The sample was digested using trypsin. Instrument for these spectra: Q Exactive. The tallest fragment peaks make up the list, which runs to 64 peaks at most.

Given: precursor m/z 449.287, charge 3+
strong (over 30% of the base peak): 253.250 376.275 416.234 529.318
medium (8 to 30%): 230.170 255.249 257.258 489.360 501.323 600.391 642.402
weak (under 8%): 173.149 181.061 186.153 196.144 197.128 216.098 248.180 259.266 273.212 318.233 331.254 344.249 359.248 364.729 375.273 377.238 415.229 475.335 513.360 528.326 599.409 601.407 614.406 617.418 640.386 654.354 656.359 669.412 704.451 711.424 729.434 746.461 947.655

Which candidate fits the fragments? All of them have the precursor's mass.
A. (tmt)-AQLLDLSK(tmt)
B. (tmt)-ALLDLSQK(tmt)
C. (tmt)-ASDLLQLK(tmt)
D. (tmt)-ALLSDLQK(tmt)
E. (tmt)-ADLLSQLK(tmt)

Answer: E

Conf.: 99%
Fragment matches:
216.10 int(SQ)
230.17 whole tag
273.21 a1+
359.25 y1-NH3+
376.28 y1+
416.23 b2+
489.36 y2+
501.32 a3+
529.32 b3+
599.41 y3-H2O+
600.39 y3-NH3+
614.41 a4+
617.42 y3+
642.40 b4+
704.45 y4+
711.42 b5-H2O+
729.43 b5+